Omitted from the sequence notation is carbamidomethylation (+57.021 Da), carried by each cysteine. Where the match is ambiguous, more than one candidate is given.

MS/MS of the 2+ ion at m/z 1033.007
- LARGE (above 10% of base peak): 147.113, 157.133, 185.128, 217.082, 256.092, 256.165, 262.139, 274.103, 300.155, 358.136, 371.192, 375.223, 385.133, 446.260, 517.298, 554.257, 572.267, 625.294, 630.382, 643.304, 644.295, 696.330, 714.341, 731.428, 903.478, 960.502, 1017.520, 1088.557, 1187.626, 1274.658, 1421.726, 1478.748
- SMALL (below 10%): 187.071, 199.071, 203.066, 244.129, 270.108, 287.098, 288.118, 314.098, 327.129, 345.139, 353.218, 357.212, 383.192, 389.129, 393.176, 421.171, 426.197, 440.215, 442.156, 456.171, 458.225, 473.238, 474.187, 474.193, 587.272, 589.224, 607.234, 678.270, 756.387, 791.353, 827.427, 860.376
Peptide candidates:
#1 AIADSEGFSVAGGGDTLAAIDK [99%]
Modifications: none; Chemical formula: C88H141N23O34; Intensity explained: 77%; Bonds covered: 19 of 21; Source protein: Phosphoglycerate kinase (pgk, B6EMW2); Location: 328-349; Taxon: Aliivibrio salmonicida; Order not fixed by the main ion series: A1-I2, G14-D15
Peaks accounted for: 147.113 y1; 157.133 a2; 185.128 b2; 187.071 internal-AD; 199.071 internal-SE-H2O; 203.066 internal-DS; 217.082 internal-SE; 244.129 y2-H2O; 256.092 internal-ADS-H2O; 256.165 b3; 262.139 y2; 274.103 internal-ADS; 287.098 internal-GGGD; 300.155 internal-IAD; 357.212 y3-H2O; 371.192 b4; 375.223 y3; 389.129 internal-DSEG; 421.171 internal-SEGF; 440.215 b5-H2O; 446.260 y4; 458.225 b5; 517.298 y5; 587.272 b6; 630.382 y6; 731.428 y7; 791.353 b8; 860.376 b9-H2O; 903.478 y9; 960.502 y10; 1017.520 y11; 1088.557 y12; 1187.626 y13; 1274.658 y14; 1421.726 y15; 1478.748 y16

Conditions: The sample was obtained from Aliivibrio salmonicida LFI1238. Conditions of this sample: strain: LFI1238; medium: minimal medium with 1% beta-chitin as sole carbon source; time: mid-exponential phase. Protein cleavage by trypsin. MS2 spectra: HCD, acquired on Q Exactive.